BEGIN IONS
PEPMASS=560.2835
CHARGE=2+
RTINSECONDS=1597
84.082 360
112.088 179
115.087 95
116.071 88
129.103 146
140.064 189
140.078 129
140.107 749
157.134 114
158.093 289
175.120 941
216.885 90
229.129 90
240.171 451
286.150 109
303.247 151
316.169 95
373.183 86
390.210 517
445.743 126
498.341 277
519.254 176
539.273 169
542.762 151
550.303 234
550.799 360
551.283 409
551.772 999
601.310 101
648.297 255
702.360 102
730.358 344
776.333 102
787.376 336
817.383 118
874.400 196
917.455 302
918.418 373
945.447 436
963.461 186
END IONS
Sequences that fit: {"K(+56.03)MREESGAR": "80%", "(+56.03)-KMREESGAR": "5%"}
Peak assignments (first sequence): [(112.09, "imm R-NH3"), (157.13, "a1"), (158.09, "y1-NH3"), (175.12, "y1"), (229.13, "y2-NH3"), (286.15, "y3-NH3"), (316.17, "b2"), (373.18, "y4-NH3"), (390.21, "y4"), (519.25, "y5"), (551.28, "precursor-H2O^2+"), (551.77, "precursor-NH3^2+"), (601.31, "b4"), (648.30, "y6"), (702.36, "a5"), (730.36, "b5"), (787.38, "y7-NH3"), (817.38, "b6"), (874.40, "b7"), (917.46, "a8"), (918.42, "y8-NH3"), (945.45, "b8")]

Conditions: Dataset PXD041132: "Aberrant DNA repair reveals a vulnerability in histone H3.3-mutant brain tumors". Sample organism: Homo sapiens. Sample conditions: strain: U2OS; material: cells (histone gel bands from total extract). Peptides were produced with trypsin as the protease. The spectra come from Q Exactive HF, and fragmentation was by HCD.